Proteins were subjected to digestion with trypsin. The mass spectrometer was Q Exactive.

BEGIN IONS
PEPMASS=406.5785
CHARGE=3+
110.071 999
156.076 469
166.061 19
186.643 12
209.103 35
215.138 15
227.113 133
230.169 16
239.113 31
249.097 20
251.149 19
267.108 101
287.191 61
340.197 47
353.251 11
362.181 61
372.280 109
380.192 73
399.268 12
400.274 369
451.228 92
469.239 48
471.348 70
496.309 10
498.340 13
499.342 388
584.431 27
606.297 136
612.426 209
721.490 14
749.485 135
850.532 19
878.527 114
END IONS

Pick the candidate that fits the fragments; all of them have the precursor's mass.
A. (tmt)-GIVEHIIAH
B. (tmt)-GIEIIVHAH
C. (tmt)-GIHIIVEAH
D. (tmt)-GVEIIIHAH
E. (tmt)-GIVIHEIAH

Candidate E, (tmt)-GIVIHEIAH. b and y ions matched in the spectrum: 8 for A, 5 for B, 5 for C, 4 for D and 12 for E.

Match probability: 0.99
Peak assignments: 110.071 imm H, 156.076 y1, 499.342 b3, 400.274 b2, 612.426 b4, 606.297 y5, 749.485 b5, 227.113 y2, 878.527 b6, 372.280 a2, 267.108 int(HE), 451.228 y4-H2O, 380.192 int(IHE), 471.348 a3, 362.181 int(IHE-H2O), 287.191 b1, 469.239 y4, 340.197 y3, 209.103 y2-H2O, 239.113 int(HE-CO), 584.431 a4, 249.097 int(HE-H2O), 251.149 int(IH), 850.532 a6, 230.169 intact tag, 721.490 a5, 496.309 b7++